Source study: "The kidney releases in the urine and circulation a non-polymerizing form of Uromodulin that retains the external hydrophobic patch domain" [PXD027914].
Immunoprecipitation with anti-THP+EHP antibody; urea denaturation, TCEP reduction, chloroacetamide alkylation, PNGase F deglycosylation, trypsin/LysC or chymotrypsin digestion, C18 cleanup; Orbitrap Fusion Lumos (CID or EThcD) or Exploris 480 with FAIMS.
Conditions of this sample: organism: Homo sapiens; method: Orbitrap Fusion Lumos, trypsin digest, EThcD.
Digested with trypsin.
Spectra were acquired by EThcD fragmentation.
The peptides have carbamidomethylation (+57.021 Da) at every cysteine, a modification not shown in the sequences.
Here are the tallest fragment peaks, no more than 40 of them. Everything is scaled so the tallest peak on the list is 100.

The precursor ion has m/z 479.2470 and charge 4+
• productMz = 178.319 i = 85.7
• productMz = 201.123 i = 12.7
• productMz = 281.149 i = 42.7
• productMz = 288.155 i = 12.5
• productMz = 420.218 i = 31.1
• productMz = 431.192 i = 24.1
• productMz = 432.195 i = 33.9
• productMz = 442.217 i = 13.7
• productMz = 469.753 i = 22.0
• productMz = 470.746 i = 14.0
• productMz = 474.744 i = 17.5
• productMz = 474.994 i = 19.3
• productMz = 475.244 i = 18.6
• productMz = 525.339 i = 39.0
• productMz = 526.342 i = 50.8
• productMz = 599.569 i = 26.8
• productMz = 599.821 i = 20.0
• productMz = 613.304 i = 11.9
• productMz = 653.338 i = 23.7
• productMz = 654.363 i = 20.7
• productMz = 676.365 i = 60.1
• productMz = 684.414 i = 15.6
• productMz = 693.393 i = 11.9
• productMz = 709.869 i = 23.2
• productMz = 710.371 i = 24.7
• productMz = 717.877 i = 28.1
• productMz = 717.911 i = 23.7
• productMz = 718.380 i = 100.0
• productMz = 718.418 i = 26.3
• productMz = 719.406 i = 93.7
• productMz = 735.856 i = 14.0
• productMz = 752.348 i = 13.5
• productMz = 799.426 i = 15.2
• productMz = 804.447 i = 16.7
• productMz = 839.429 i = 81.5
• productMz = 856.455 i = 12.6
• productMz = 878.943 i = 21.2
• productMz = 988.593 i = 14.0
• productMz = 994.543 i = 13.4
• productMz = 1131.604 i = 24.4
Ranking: {"EKLGSTGFGNGIAIPHCR": "60%"}
Annotation:
z11²⁺	613.304
z14²⁺	735.856
c17²⁺	878.943
p-H2O⁴⁺	474.744
p-NH3⁴⁺	474.994
p-NH3⁴⁺ 13C	475.244